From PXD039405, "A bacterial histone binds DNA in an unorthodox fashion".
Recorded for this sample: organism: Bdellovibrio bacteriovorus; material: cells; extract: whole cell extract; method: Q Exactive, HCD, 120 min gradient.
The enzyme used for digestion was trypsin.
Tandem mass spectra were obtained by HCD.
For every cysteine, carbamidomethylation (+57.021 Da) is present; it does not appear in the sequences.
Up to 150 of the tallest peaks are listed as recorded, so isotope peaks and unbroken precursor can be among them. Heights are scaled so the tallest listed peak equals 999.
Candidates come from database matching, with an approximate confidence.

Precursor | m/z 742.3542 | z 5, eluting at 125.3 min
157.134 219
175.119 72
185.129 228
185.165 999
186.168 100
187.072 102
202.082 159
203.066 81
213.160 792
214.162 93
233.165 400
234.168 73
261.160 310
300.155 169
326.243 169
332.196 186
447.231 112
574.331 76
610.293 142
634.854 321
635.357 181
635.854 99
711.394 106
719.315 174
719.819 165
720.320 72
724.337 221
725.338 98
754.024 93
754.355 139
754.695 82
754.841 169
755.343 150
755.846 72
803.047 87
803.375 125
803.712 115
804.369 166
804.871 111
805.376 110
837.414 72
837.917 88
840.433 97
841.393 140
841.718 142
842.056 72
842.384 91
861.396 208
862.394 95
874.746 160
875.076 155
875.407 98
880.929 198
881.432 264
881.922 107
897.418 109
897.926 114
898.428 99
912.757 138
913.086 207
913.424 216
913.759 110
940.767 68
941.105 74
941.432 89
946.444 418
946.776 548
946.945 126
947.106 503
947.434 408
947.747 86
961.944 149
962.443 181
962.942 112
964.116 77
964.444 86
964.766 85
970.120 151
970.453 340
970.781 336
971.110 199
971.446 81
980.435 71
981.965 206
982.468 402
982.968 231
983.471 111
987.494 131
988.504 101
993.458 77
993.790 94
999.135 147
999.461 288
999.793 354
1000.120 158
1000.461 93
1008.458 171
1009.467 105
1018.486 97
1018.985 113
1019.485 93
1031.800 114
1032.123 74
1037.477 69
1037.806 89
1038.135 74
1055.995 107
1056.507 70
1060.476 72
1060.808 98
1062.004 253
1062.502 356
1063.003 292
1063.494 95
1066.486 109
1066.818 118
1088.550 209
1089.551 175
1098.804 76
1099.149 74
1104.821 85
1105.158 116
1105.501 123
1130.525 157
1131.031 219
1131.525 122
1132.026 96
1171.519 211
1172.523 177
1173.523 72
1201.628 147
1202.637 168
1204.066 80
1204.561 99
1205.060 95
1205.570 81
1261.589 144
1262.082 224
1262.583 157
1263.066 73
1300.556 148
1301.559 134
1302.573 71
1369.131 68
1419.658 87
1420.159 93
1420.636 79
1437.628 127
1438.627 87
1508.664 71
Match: LVLADSNSATDVDFHSIESVVAHEYFHNYTGNR, 0.99
Chemical formula: C163H239N45O55; Mass error: +1.6 ppm; Explained intensity: 65%; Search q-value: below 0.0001; Organism: Bdellovibrio bacteriovorus; Observed mass: 3706.735 Da; Order not fixed by the main ion series: L1-V2, A4-N7, D11-V12, S19-V20, T30-N32
Matched peaks:
157.134,LA-CO internal
175.119,y1+
185.129,LA internal
185.165,a2+
186.168,a2+ iso1
187.072,AD internal
202.082,SN internal
203.066,DS internal
213.160,b2+
214.162,b2+ iso1
300.155,LAD internal
326.243,b3+
447.231,y4+
610.293,y5+
719.315,y11++
719.819,y11++ iso1
720.320,y11++ iso2
724.337,y6+
725.338,y6+ iso1
754.024,y19+++
754.355,y19+++ iso1
754.695,y19+++ iso2
754.841,y12++
755.343,y12++ iso1
755.846,y12++ iso2
803.047,y20+++
803.375,y20+++ iso1
803.712,y20+++ iso2
804.369,y13++
804.871,y13++ iso1
805.376,y13++ iso2
841.393,y21+++
861.396,y7+
862.394,y7+ iso1
897.418,y15++
897.926,y15++ iso1
898.428,y15++ iso2
912.757,y23+++
913.086,y23+++ iso1
913.424,y23+++ iso2
913.759,y23+++ iso3
946.444,y24+++
946.776,y24+++ iso1
947.106,y24+++ iso2
947.434,y24+++ iso3
961.944,y16++
962.443,y16++ iso1
962.942,y16++ iso2
970.120,y25+++
970.453,y25+++ iso1
970.781,y25+++ iso2
971.110,y25+++ iso3
999.135,y26+++
999.461,y26+++ iso1
999.793,y26+++ iso2
1000.120,y26+++ iso3
1008.458,y8+
1009.467,y8+ iso1
1018.486,y17++
1018.985,y17++ iso1
1019.485,y17++ iso2
1062.004,y18++
1062.502,y18++ iso1
1063.003,y18++ iso2
1130.525,y19++
1131.031,y19++ iso1
1131.525,y19++ iso2
1132.026,y19++ iso3
1171.519,y9+
1172.523,y9+ iso1
1173.523,y9+ iso2
1204.066,y20++
1204.561,y20++ iso1
1205.060,y20++ iso2
1205.570,y20++ iso3
1261.589,y21++
1262.082,y21++ iso1
1262.583,y21++ iso2
1300.556,y10+
1301.559,y10+ iso1
1302.573,y10+ iso2
1437.628,y11+
1438.627,y11+ iso1
1508.664,y12+